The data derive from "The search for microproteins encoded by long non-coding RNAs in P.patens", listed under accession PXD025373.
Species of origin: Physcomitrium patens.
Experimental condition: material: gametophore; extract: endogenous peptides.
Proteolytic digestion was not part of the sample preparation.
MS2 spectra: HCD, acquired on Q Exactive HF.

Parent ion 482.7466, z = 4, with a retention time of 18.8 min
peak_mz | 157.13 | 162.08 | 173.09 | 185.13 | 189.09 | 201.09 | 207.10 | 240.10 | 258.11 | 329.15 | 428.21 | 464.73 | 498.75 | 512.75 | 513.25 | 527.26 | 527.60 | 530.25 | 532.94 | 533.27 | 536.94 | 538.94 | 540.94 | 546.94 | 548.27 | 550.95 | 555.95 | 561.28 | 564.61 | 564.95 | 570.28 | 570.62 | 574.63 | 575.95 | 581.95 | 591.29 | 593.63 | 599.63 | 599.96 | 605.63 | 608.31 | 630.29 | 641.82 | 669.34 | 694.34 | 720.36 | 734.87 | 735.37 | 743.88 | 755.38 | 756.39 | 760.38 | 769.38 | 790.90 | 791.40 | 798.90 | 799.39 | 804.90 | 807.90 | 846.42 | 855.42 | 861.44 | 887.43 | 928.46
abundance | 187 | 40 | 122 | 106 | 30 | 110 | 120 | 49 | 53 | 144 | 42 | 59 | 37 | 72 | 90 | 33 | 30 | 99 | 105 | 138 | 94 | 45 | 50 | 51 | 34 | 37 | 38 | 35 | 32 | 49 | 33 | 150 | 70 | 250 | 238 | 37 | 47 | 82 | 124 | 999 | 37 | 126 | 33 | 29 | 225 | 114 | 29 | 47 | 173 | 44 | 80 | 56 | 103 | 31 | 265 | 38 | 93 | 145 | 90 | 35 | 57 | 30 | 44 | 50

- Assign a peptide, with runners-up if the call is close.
  LAEQVKAEMHAQRSAATS
Est. probability: 0.99
Lower-ranked matches: none in contention

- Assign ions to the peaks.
  605.63 y17(3+), 791.40 y8, 581.95 y16(3+), 694.34 y13(2+), 157.13 a2, 743.88 y14(2+), 329.15 internal AEQ, 630.29 y12(2+), 173.09 internal AT, 207.10 y2, 720.36 y7, 201.09 internal AE, 185.13 b2, 530.25 y10(2+), 799.39 y15-NH3(2+), 807.90 y15(2+), 574.63 b16(3+), 464.73 y9(2+), 258.11 internal EQ, 928.46 y9, 240.10 internal EQ-H2O, 735.37 y14-NH3(2+), 538.94 y15(3+), 428.21 internal AEQV, 798.90 y15-H2O(2+), 550.95 b15(3+), 608.31 b17(3+), 861.44 b16(2+), 189.09 y2-H2O, 734.87 y14-H2O(2+)

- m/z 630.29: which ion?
  You are looking at y12(2+) at m/z 630.29, which corresponds to the last 12 residues (AEMHAQRSAATS), charge 2+.

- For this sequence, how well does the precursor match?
  Theoretical m/z 482.7468; mass error -0.4 ppm.